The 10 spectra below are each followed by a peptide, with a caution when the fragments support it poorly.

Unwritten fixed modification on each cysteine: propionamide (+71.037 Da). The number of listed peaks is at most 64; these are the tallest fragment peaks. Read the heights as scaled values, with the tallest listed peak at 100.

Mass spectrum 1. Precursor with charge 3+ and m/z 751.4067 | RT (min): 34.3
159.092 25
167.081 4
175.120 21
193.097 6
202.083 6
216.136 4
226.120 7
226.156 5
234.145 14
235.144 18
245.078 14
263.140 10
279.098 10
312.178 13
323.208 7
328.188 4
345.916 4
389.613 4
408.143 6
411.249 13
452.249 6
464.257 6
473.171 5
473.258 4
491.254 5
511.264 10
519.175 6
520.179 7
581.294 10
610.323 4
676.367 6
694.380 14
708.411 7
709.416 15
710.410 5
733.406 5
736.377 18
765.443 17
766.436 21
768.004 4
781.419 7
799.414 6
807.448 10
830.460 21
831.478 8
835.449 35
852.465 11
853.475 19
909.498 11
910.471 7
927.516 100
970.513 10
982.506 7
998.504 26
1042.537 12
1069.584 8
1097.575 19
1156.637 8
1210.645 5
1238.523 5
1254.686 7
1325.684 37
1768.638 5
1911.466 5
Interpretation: ALDRFQVPTTEVNAWLVHR (90%)
PTMs: none; Mass error: +5.4 ppm; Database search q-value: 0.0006; Order taken from the database: A1-V7, T9-N13, W15-L16
Interpreted peaks:
  159.092 immonium W
  175.120 y1+
  312.178 y2+
  411.249 y3+
  464.257 b8++
  710.410 y5+
  736.377 b13++
  830.460 b7+
  909.498 b8-H2O+
  910.471 b8-NH3+
  927.516 b8+
  1325.684 y11+

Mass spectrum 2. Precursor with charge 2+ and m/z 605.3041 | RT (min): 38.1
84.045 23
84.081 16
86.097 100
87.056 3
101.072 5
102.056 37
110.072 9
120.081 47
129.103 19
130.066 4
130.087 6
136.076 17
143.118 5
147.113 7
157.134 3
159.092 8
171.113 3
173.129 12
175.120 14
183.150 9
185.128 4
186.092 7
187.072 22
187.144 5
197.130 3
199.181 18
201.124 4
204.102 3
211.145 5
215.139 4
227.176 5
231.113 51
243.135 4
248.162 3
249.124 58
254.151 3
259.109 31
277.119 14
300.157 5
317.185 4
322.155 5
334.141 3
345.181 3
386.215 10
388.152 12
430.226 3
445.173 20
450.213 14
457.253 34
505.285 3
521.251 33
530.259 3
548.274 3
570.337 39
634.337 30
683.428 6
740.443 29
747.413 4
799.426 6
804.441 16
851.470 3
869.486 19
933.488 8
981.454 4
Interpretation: EFEGLLAQM[+15.9949]R (99%)
PTMs: oxidation on M9; Mass error: +6.4 ppm; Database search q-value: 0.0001; Order taken from the database: E1-F2
Interpreted peaks:
  84.045 immonium E-H2O
  86.097 immonium L/I
  101.072 immonium Q
  102.056 a1+
  120.081 immonium F
  143.118 int(GL-CO)
  157.134 int(LA-CO)
  171.113 int(GL)
  175.120 y1+
  185.128 int(LA)
  187.072 int(EG)
  199.181 int(LL-CO)
  227.176 int(LL)
  249.124 a2+
  259.109 b2-H2O+
  277.119 b2+
  300.157 int(EGL)
  322.155 y2+
  334.141 int(FEG)
  386.215 y3-CH4SO+
  388.152 b3-H2O+
  445.173 b4-H2O+
  450.213 y3+
  457.253 y4-CH4SO+
  521.251 y4+
  570.337 y5-CH4SO+
  634.337 y5+
  740.443 y7-CH4SO+
  747.413 y6+
  804.441 y7+
  869.486 y8-CH4SO+
  933.488 y8+

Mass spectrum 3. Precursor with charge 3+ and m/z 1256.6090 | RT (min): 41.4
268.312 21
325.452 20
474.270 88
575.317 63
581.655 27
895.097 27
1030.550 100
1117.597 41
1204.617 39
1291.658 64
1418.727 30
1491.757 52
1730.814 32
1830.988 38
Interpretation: DISAQEGASPASLM[+15.9949]AM[+15.9949]GTTSPQLSLSSSPTASVTPTTR (60%)
Interpreted peaks:
  474.270 y4+
  575.317 y5+
  1030.550 y10+
  1117.597 y11+
  1204.617 y12+
  1291.658 y13+
  1491.757 y15+

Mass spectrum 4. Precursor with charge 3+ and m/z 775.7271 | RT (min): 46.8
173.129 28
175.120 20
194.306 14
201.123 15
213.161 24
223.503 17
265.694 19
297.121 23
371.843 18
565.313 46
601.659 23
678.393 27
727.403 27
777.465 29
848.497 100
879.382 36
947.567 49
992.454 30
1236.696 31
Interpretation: QGQYSPM[+15.9949]AIEEQVAVIYAGVR (90%)
PTMs: oxidation on M7; Mass error: +5.3 ppm; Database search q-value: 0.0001; Order taken from the database: Q1-A8, E10-Q12, Y17-V20
Interpreted peaks:
  175.120 y1+
  213.161 int(VI)
  297.121 b3-NH3+
  565.313 y5+
  678.393 y6+
  777.465 y7+
  848.497 y8+
  879.382 b8+
  947.567 y9+
  992.454 b9+

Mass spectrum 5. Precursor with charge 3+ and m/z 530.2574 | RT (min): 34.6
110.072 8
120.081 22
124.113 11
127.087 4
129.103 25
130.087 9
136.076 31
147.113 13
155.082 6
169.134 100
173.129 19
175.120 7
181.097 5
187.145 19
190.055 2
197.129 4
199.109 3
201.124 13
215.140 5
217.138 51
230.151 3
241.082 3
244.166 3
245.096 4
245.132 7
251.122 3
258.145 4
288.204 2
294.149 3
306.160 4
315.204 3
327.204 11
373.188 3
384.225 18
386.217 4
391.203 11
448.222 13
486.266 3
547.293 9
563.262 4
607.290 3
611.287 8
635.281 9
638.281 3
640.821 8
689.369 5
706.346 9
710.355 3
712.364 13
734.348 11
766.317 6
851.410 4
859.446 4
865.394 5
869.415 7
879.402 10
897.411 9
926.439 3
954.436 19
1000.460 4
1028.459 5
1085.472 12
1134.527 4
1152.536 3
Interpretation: LMFDRSEVYGPM[+15.9949]K (99%)
PTMs: oxidation on M12; Mass error: +4.9 ppm; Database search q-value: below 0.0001; Order taken from the database: L1-M2, F3-R5, S6-E7
Interpreted peaks:
  120.081 immonium F
  129.103 y1-H2O+
  130.087 y1-NH3+
  136.076 immonium Y
  147.113 y1+
  217.138 a2+
  230.151 y2-CH4SO+
  245.132 b2+
  294.149 y2+
  327.204 y3-CH4SO+
  373.188 y3-H2O+
  384.225 y4-CH4SO+
  391.203 y3+
  448.222 y4+
  611.287 y5+
  710.355 y6+
  851.410 a7+
  879.402 b7+
  926.439 y8+

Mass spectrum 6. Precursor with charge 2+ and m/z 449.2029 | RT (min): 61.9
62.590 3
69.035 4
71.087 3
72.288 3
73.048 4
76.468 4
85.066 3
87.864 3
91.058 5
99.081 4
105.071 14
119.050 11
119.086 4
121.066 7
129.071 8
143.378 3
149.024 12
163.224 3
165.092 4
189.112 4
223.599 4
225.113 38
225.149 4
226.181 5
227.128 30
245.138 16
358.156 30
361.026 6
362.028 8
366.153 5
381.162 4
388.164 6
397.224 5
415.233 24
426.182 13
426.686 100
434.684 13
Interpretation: EEVDSYR (45%)
Interpreted peaks:
  358.156 b3+

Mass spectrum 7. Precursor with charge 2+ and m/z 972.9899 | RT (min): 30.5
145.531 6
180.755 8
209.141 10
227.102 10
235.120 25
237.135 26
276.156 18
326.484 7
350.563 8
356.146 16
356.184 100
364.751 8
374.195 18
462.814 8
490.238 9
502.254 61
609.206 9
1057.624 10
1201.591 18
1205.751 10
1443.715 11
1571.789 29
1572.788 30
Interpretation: HVHPTTAPDVTSSLPEEK (90%)
PTMs: none; Mass error: +3.3 ppm; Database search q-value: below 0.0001; Order taken from the database: H1-V2, P4-A7, P8-L14, P15-E16, E17-K18
Interpreted peaks:
  209.141 a2+
  227.102 int(PE)
  235.120 int(HP)
  237.135 b2+
  276.156 y2+
  356.146 int(PEE)
  356.184 b3-H2O+
  374.195 b3+
  502.254 y4+
  1201.591 y11+
  1443.715 b14+
  1571.789 y15+
  1572.788 y15+ iso1

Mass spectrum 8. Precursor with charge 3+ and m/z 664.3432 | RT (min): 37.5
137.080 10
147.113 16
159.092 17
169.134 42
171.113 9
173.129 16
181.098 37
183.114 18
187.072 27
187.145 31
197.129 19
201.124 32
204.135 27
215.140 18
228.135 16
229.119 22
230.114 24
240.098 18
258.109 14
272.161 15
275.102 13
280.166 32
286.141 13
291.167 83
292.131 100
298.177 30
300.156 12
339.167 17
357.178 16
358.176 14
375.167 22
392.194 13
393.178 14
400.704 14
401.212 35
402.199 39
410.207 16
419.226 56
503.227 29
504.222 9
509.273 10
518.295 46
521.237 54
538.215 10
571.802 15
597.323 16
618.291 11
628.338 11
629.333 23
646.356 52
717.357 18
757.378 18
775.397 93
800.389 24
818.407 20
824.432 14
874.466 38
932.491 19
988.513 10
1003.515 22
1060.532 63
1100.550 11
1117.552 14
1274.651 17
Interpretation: YQTQPVTLGEVEQVQSGK (99%)
PTMs: none; Mass error: +3.5 ppm; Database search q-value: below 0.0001; Order taken from the database: Y1-Q2
Interpreted peaks:
  137.080 y3-H2O++
  147.113 y1+
  169.134 int(PV-CO)
  171.113 int(LG)
  173.129 int(VT-CO)
  183.114 int(VT-H2O)
  187.072 int(GE)
  187.145 int(TL-CO)
  197.129 int(PV)
  201.124 int(VT)
  204.135 y2+
  215.140 int(TL)
  228.135 int(QV)
  229.119 int(EV)
  230.114 int(QT)
  240.098 int(EQ-H2O)
  258.109 int(EQ)
  272.161 int(TLG)
  275.102 b2-NH3+
  280.166 int(PVT-H2O)
  286.141 int(GEV)
  291.167 y3+
  292.131 b2+
  298.177 int(PVT)
  300.156 int(LGE)
  339.167 int(VEQ-H2O)
  357.178 int(VEQ)
  358.176 int(QTQ)
  375.167 b3-H2O+
  393.178 b3+
  401.212 y4-H2O+
  402.199 y4-NH3+
  419.226 y4+
  503.227 b4-H2O+
  518.295 y5+
  521.237 b4+
  597.323 int(PVTLGE)
  618.291 b5+
  628.338 y6-H2O+
  629.333 y6-NH3+
  646.356 y6+
  717.357 b6+
  775.397 y7+
  800.389 b7-H2O+
  818.407 b7+
  874.466 y8+
  988.513 b9+
  1003.515 y9+
  1060.532 y10+
  1117.552 b10+

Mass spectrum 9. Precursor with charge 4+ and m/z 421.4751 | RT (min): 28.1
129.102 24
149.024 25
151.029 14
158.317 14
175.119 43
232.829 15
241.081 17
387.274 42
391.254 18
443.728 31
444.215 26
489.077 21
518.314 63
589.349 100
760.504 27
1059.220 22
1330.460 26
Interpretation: RREEEVSHAAMVIR (90%)
PTMs: none; Mass error: +1.8 ppm; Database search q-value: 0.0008; Order taken from the database: R1-S7, H8-A9, V12-I13
Interpreted peaks:
  175.119 y1+
  387.274 y3+
  443.728 b7++
  518.314 y4+
  589.349 y5+

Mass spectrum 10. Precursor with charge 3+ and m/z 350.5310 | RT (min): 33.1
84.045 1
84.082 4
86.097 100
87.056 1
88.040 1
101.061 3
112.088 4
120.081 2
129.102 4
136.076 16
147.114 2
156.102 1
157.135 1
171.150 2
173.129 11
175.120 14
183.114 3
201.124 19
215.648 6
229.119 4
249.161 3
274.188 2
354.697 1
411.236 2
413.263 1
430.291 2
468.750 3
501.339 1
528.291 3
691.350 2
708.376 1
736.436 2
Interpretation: IDLYDVRR (99%)
PTMs: none; Mass error: +4.4 ppm; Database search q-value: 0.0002; Order taken from the database: Y4-D5, V6-R7
Interpreted peaks:
  86.097 immonium L/I
  88.040 immonium D
  112.088 immonium R-NH3
  136.076 immonium Y
  175.120 y1+
  201.124 a2+
  215.648 y3++
  229.119 b2+
  354.697 y5++
  411.236 y6++
  413.263 y3-NH3+
  430.291 y3+
  468.750 y7++
  528.291 y4-NH3+
  691.350 y5-NH3+
  708.376 y5+

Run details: Organism: Homo sapiens. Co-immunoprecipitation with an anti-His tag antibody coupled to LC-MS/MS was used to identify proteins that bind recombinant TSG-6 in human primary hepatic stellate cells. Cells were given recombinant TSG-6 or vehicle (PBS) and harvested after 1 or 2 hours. The proteins were cleaved with trypsin. The fragmentation method was HCD, and the measurements were made on Orbitrap Fusion.